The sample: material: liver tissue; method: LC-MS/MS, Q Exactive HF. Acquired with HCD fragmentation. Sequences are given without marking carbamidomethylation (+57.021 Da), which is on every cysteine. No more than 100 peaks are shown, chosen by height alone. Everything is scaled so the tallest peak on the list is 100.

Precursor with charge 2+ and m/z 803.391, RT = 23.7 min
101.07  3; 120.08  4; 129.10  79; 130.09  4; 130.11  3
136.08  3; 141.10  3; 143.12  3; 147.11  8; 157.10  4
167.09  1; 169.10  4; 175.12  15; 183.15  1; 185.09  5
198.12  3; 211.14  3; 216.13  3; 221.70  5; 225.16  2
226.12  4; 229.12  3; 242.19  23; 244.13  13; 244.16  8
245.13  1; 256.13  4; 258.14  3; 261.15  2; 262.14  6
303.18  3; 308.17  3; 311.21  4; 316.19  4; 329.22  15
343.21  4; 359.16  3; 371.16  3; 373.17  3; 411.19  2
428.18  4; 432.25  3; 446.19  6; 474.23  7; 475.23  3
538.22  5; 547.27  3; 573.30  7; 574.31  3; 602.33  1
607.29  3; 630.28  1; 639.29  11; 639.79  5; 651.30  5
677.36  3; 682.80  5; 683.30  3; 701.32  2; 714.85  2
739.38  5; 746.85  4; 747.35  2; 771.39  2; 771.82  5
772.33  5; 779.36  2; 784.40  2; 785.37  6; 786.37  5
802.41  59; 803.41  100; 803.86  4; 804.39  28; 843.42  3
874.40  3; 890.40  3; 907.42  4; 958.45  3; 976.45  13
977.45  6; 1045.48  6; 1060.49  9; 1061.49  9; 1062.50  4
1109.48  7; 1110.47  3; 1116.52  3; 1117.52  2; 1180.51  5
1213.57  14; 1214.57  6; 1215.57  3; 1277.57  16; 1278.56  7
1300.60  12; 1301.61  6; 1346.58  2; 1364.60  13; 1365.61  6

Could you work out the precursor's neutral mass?
In daltons, 1604.767, from (m/z − 1.00728) × 2.

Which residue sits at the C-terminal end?
K, lysine.

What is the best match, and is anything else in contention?
LKSPASDQQLM[+15.9949]EDK
Confidence: very strong, 99%
Alternative assignments: none found

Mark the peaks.
147.11 = y1, 262.14 = y2, 538.22 = y4, 651.30 = y5, 779.36 = y6, 907.42 = y7, 1109.48 = y9, 1180.51 = y10, 1277.57 = y11, 639.29 = y11^2, 1364.60 = y12, 682.80 = y12^2, 746.85 = y13^2, 242.19 = b2, 329.22 = b3, 129.10 = y1-18, 130.09 = y1-17, 244.13 = y2-18, 373.17 = y3-18, 843.42 = y7-64, 958.45 = y8-64, 1045.48 = y9-64, 1116.52 = y10-64, 1213.57 = y11-64, 607.29 = y11-64^2, 630.28 = y11-18^2, 1300.60 = y12-64, 1346.58 = y12-18, 714.85 = y13-64^2, 225.16 = b2-17, 311.21 = b3-18, 771.39 = precursor-64^2, 256.13 = int. SPA, 371.16 = int. PASD, 101.07 = imm(Q), 130.11 = y1-18 isotope, 245.13 = y2-18 isotope, 639.79 = y11^2 isotope, 683.30 = y12^2 isotope, 747.35 = y13^2 isotope, 1110.47 = y9 isotope, 1117.52 = y10-64 isotope, 1214.57 = y11-64 isotope, 1215.57 = y11-64 2nd isotope, 1301.61 = y12-64 isotope, 1365.61 = y12 isotope